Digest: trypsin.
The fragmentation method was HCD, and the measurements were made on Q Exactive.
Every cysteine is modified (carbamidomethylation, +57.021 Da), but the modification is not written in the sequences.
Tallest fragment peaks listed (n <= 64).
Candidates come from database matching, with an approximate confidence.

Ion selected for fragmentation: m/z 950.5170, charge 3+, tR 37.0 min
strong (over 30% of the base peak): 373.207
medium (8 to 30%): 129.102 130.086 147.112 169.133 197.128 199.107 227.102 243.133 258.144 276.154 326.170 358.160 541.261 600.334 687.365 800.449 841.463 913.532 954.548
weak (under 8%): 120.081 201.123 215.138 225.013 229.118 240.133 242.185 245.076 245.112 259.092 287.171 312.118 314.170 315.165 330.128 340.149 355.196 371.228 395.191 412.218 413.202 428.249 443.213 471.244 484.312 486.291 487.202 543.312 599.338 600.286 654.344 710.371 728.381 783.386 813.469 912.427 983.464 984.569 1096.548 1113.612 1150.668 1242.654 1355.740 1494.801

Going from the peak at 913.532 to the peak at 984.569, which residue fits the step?
Observed 71.037, residue mass 71.037, matched to alanine (A).

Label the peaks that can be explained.
147.112 [y1], 276.154 [y2], 373.207 [y3], 486.291 [y4], 543.312 [y5], 600.334 [y6], 687.365 [y7], 800.449 [y8], 913.532 [y9], 984.569 [y10], 1113.612 [y11], 1242.654 [y12], 1355.740 [y13], 242.185 [b2], 371.228 [b3], 484.312 [b4], 599.338 [b5], 728.381 [b6], 841.463 [b7], 954.548 [b8], 1150.668 [b10], 1494.801 [b14], 129.102 [y1-H2O], 130.086 [y1-NH3], 258.144 [y2-H2O], 355.196 [y3-H2O], 710.371 [b6-H2O], 813.469 [a7], 169.133 [internal-PV-CO], 197.128 [internal-PV], 199.107 [internal-PE-CO], 201.123 [internal-LS], 215.138 [internal-EI-CO], 227.102 [internal-PE], 229.118 [internal-ID], 243.133 [internal-EI], 245.076 [internal-DE], 259.092 [internal-EE], 312.118 [internal-EEA-H2O], 314.170 [internal-AIE], 315.165 [internal-LSGG], 326.170 [internal-PVE], 330.128 [internal-EEA], 340.149 [internal-EID-H2O], 358.160 [internal-EID], 413.202 [internal-PVES], 443.213 [internal-AIEE], 471.244 [internal-IDEI], 487.202 [internal-EIDE], 541.261 [internal-PVESGA]

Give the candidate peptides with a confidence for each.
1. LKEIDEILPVESGAIEEAILSGGIPEK: 0.99

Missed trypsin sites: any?
No cut occurred after K2, so the count is 1.

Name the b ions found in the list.
b2, b3, b4, b5, b6, b7, b8, b10 and b14.

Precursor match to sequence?
We calculate m/z 950.5180, so the error is -1.0 ppm.

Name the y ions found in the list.
y1, y2, y3, y4, y5, y6, y7, y8, y9, y10, y11, y12 and y13.